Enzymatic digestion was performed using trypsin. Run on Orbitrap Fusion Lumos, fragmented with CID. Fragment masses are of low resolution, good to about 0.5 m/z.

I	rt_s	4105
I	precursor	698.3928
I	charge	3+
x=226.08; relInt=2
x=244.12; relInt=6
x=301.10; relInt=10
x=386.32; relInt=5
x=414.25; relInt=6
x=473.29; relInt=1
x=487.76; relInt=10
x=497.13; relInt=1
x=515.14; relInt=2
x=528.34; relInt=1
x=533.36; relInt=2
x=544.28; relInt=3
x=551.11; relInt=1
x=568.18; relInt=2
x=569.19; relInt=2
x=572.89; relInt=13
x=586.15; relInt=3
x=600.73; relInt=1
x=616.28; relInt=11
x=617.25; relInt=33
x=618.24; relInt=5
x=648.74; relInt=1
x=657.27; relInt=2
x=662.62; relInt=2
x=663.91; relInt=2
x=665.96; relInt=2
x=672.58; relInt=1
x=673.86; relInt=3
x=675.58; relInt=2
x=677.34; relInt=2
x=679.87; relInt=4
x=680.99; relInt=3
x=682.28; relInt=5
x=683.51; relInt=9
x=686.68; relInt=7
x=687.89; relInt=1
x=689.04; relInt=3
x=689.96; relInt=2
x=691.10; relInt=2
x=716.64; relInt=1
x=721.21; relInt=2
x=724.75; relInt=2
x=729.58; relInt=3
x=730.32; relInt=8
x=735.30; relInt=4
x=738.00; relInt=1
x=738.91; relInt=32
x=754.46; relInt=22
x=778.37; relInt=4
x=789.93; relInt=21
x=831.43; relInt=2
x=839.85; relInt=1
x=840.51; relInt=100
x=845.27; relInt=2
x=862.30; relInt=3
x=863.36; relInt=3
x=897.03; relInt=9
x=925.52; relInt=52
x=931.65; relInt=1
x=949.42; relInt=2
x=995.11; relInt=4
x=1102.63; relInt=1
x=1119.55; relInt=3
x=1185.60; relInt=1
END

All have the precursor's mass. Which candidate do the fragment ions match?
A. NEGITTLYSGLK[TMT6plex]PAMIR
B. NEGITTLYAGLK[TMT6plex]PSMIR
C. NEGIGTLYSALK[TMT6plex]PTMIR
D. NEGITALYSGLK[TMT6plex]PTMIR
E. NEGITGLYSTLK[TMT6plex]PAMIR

Option D. The matched b and y ions number 11 for A, 10 for B, 11 for C, 19 for D and 9 for E.

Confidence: 0.99
Assignments:
617.25 → y5
487.76 → y6 2+
544.28 → y7 2+
572.89 → y8 2+
616.28 → y9 2+
754.46 → y11 2+
789.93 → y12 2+
840.51 → y13 2+
897.03 → y14 2+
925.52 → y15 2+
244.12 → b2
301.10 → b3
414.25 → b4
586.15 → b6
862.30 → b8
949.42 → b9
1119.55 → b11
738.91 → b12 2+
689.04 → y10-H2O 2+
831.43 → y13-H2O 2+
682.28 → b7-NH3
730.32 → b12-H2O 2+ or b12-NH3 2+
618.24 → y5 13C